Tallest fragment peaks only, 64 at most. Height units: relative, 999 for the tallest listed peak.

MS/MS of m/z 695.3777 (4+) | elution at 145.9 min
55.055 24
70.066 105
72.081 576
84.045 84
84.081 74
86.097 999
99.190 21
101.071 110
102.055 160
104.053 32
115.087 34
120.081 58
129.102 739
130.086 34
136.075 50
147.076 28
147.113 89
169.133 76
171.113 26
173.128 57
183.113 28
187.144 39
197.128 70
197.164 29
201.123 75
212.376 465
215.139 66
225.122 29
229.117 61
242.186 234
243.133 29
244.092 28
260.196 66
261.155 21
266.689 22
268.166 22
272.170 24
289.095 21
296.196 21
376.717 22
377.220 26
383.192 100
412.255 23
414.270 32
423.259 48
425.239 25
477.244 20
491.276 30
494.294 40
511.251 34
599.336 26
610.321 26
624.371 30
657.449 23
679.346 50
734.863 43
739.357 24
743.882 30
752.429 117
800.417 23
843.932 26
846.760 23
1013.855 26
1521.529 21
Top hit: IKPVADQVELSIQC(cam)PQHELVAYLK (confidence 90%)
Modifications: carbamidomethylation on C14
Calculated monoisotopic mass: 2777.4786 Da
Explained intensity: 79%
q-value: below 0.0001
Precursor neutral mass: 2777.482 Da
Annotation:
ion	m/z
y1 +K	147.113
y2 +L	260.196
y3 +Y	423.259
y4 +A	494.294
y10++	599.336
y11++ +C(cam)	679.346
b2 +IK	242.186
b6	624.371
b7 +Q	752.429
b7++	376.717
y1-H2O	129.102
y1-NH3	130.086
y12-NH3++	734.863
int. PV-CO	169.133
int. VA	171.113
int. LS-CO	173.128
int. LS-H2O	183.113
int. PV	197.128
int. LS	201.123
int. EL-CO	215.139
int. EL-H2O	225.122
int. VE	229.117
int. EL	243.133
int. DQ	244.092
int. PVA	268.166
int. QC(cam)	289.095
int. PVAD	383.192
int. PVADQ	511.251
int. PVADQV	610.321
imm. P	70.066
imm. V	72.081
imm. E-H2O	84.045
imm. K-NH3	84.081
imm. L/I	86.097
imm. Q	101.071
imm. E	102.055
imm. Y	136.075

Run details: The sample is from Cryptococcus neoformans VNI. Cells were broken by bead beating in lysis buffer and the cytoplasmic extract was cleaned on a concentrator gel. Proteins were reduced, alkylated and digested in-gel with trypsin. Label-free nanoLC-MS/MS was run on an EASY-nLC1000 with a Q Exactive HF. Recorded for this sample: strain: clinical isolate 2807 (VNI); material: cytoplasmic protein extract of yeast cells; medium: minimal medium. Proteolysis: trypsin. MS instrument: Q Exactive HF.